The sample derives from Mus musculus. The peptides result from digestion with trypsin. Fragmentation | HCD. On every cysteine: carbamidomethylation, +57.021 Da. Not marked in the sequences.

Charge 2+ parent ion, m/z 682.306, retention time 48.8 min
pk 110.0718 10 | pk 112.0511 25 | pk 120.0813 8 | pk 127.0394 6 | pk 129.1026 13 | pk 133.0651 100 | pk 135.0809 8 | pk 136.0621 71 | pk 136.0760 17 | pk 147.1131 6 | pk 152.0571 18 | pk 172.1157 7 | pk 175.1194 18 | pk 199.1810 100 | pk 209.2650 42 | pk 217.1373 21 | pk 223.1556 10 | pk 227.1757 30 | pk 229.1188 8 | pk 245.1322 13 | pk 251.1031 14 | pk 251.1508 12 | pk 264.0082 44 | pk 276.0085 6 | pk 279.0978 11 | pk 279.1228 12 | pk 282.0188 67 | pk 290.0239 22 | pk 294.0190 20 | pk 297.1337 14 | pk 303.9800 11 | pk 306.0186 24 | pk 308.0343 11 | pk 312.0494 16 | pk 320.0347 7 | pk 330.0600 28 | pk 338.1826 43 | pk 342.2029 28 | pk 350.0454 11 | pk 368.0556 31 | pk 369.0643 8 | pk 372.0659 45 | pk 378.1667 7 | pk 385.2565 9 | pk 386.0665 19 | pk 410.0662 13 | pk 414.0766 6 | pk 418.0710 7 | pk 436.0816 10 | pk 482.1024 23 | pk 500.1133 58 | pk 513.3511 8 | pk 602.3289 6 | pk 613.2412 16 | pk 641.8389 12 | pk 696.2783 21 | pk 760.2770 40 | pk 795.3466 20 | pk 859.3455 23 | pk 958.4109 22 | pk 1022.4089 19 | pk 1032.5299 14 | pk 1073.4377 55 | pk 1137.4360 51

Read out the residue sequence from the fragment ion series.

The precursor m/z of 682.306 at charge 2+ translates to a neutral mass of 1362.597 Da.

In the y series, reading runs from the C-terminus and begins at water plus a proton (19.018):
y1 175.1194: +156.1016 = R
y2 338.1826: +163.0632 = Y
y4 613.2412: +275.0586 = possibly C(+57.02) + D (order not shown)
y5 760.2770: +147.0358 = M(+15.99)
y6 859.3455: +99.0685 = V
y7 1022.4089: +163.0634 = Y
y8 1137.4360: +115.0271 = D
Taking the last y ion from MH+ leaves 226.17 = a gap consistent with L/I + L/I

The b ions, taken from the N-terminus, build up from a proton (1.007):
b2 227.1757: +226.1684 = a gap consistent with L/I + L/I
b3 342.2029: +115.0272 = D

The steps fix [226.1684 Da]DYVM[+15.9949][275.0586 Da]YR, where a mass stands for residues that they leave open.

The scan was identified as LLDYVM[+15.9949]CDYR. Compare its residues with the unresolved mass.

- LL: calculated 226.168, observed 226.1684
- C[+57.0215]D: calculated 275.058, observed 275.0586
Whole peptide: calculated 1362.595 Da, measured 1362.597.

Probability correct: 99%
Peaks accounted for:
175.1194 → y1 +R
338.1826 → y2 +Y
613.2412 → y4 +CD
760.2770 → y5 +M[+15.9949]
859.3455 → y6 +V
1022.4089 → y7 +Y
1137.4360 → y8 +D
227.1757 → b2 +LL
342.2029 → b3 +D
696.2783 → y5-CH4SO
795.3466 → y6-CH4SO
958.4109 → y7-CH4SO
1073.4377 → y8-CH4SO
199.1810 → a2
378.1667 → int DYV
136.0760 → immonium Y